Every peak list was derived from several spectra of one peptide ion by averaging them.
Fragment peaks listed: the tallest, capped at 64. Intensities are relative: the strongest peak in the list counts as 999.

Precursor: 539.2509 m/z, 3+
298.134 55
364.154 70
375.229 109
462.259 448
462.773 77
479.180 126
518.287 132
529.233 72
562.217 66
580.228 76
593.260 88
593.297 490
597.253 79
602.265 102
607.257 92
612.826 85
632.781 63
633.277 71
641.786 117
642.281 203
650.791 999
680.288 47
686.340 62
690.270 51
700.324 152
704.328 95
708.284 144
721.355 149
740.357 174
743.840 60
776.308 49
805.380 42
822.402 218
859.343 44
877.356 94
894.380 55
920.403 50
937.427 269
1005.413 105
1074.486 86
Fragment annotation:
298.134,b3-H2O
364.154,int. PEH
375.229,y3
462.259,y4
479.180,int. PEHD
529.233,y9-NH3++
580.228,int. PEHDT
593.260,y10-H2O++
593.297,y5
602.265,y10++
641.786,y11-H2O++
642.281,y11-NH3++
650.791,y11++
700.324,y12++
704.328,y6-NH3
708.284,int. PEHDTQ
721.355,y6
743.840,y13++
776.308,b7-H2O
805.380,y7-NH3
822.402,y7
877.356,b8-H2O
920.403,y8-NH3
937.427,y8
1005.413,b9-H2O
1074.486,y9
Rank 1: ESVPEHDTQMSSIR
ID confidence: very high
Modified residues: none | Calculated monoisotopic mass: 1614.7308 Da | Order not shown by the fragments: S12-R14

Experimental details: The sample is from Zea mays. Fragmented using CID.